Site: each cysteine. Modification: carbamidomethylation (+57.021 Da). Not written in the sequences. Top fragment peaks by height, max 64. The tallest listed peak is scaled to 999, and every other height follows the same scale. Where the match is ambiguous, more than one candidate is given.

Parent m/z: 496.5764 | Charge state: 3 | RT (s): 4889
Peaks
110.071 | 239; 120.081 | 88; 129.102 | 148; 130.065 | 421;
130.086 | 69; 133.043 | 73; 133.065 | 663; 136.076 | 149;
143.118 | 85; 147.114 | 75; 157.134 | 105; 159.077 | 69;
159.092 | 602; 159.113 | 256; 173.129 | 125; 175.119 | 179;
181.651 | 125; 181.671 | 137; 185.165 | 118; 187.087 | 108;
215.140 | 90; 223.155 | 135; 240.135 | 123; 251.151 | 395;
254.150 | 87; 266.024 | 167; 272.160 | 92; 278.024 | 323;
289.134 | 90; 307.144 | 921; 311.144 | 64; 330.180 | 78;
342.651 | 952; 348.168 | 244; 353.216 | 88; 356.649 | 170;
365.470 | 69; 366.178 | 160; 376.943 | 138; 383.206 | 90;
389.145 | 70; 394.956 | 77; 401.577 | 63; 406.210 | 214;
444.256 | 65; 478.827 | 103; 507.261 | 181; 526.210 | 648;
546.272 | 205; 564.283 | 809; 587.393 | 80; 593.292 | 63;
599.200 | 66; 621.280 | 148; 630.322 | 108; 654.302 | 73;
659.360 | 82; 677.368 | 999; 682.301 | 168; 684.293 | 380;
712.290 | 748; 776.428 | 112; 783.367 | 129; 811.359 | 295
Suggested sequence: HLDCWVLGTVCK - high, 99%
Intensity explained: 60%; Bonds covered: 10 of 11; Order not fixed by the main ion series: H1-L2
Fragment assignments:
110.071,Imm-H
129.102,y(1)-18
130.086,y(1)-17
133.043,Imm-C(cam)
147.114,y(1)
159.077,int. GT
159.092,Imm-W
223.155,a(2)
251.151,b(2)
254.150,int. LGT-18
272.160,int. LGT
289.134,y(2)-18
307.144,y(2)
330.180,y(6)-18^2
348.168,b(3)-18
356.649,b(5)^2
366.178,b(3)
406.210,y(3)
507.261,y(4)
526.210,b(4)
546.272,y(5)-18
564.283,y(5)
659.360,y(6)-18
677.368,y(6)
684.293,a(5)
712.290,b(5)
776.428,y(7)
783.367,a(6)
811.359,b(6)

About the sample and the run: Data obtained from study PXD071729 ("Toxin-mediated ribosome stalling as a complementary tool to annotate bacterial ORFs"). The sample was prepared from Mycobacterium tuberculosis H37Rv. Digestion protease: trypsin. These spectra were measured on Orbitrap Eclipse.